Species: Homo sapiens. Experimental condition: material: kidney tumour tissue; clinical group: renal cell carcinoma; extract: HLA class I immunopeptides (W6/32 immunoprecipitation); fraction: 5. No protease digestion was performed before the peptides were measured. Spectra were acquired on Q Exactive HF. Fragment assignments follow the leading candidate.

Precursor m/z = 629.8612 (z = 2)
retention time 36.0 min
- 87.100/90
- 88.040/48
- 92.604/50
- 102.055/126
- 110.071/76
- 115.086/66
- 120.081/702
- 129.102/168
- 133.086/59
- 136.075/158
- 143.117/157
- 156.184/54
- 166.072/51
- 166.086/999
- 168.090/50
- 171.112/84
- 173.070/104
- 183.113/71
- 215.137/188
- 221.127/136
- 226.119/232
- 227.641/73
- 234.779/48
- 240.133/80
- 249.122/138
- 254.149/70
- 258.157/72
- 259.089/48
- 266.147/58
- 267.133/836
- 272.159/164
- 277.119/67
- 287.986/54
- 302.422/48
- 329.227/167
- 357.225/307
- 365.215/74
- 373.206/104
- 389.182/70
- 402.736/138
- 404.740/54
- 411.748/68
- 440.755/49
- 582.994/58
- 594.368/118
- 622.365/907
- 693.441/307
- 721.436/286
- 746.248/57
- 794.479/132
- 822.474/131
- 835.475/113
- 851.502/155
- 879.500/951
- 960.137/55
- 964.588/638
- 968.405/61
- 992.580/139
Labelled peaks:
166.086: y(1)
267.133: y(2)
258.157: b(2)
357.225: b(3)
622.365: b(6)
721.436: b(7)
822.474: b(8)
411.748: b(8)^2
879.500: b(9)
992.580: b(10)
249.122: y(2)-18
402.736: b(8)-18^2
329.227: a(3)
594.368: a(6)
693.441: a(7)
851.502: a(9)
964.588: a(10)
143.117: internal AV-28
171.112: internal AV
215.137: internal IT
254.149: internal AVT-18
266.147: internal PPA
272.159: internal AVT
365.215: internal VPPA
373.206: internal TGIT
120.081: imm. F
Top candidate: RTVPPAVTGITF (very strong)
Theoretical neutral mass: 1257.7081 Da
Protein's organism: Homo sapiens
Measured neutral mass: 1257.708 Da